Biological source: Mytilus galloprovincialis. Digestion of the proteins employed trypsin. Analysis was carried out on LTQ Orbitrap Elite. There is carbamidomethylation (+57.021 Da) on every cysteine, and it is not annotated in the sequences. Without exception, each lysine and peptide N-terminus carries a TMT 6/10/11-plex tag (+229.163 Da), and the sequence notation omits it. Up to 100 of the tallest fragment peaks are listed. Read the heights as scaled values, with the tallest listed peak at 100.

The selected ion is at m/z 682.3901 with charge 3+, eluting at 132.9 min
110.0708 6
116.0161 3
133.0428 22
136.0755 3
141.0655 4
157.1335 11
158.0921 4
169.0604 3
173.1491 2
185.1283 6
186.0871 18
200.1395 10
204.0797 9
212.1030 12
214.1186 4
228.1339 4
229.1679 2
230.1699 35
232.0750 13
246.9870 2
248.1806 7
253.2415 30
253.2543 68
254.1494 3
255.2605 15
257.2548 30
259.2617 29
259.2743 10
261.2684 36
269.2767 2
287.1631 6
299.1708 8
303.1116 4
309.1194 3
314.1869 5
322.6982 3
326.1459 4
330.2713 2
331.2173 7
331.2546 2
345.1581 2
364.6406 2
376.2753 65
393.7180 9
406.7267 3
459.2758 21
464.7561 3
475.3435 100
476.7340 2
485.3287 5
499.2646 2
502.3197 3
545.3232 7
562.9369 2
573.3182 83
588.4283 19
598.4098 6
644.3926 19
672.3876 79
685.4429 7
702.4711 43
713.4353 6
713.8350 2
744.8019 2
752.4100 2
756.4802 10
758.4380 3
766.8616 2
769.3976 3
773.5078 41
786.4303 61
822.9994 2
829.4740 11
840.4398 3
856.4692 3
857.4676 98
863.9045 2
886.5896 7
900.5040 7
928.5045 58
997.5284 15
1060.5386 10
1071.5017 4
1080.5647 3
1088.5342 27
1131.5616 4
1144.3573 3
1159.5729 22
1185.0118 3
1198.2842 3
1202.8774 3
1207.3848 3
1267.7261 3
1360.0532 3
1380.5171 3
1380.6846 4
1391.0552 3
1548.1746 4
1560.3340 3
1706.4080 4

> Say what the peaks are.
y_2 (475.3435) | b_6 (857.4676) | b_3 (573.3182) | b_4 (672.3876) | y_1 (376.2753) | b_5 (786.4303) | b_7 (928.5045) | y_4 (702.4711) | y_5 (773.5078) | tag ion (230.1699) | b_8 (1088.5342) | immonium C(cam) (133.0428) | b_9 (1159.5729) | b_2 (459.2758) | y_3 (588.4283) | a_4 (644.3926) | internal NA (186.0871) | internal AC (232.0750) | a_6 (829.4740) | internal AI-CO (157.1335) | y_5-NH3 (756.4802) | internal NI-CO (200.1395) | a_8 (1060.5386) | internal AC-CO (204.0797) | internal IAN (299.1708) | a_7 (900.5040) | y_6 (886.5896) | a_3 (545.3232) | b_1 (331.2173) | y_4-NH3 (685.4429) | internal AI (185.1283) | b_8-NH3 (1071.5017) | internal AAC (303.1116) | internal NI (228.1339) | internal NA-CO (158.0921) | internal NV (214.1186) | a_5 (758.4380) | b_6-NH3 (840.4398) | b_5-NH3 (769.3976) | internal CAI (345.1581)

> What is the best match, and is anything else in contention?
* TQNVNAACAIANIVK (very high, 99%)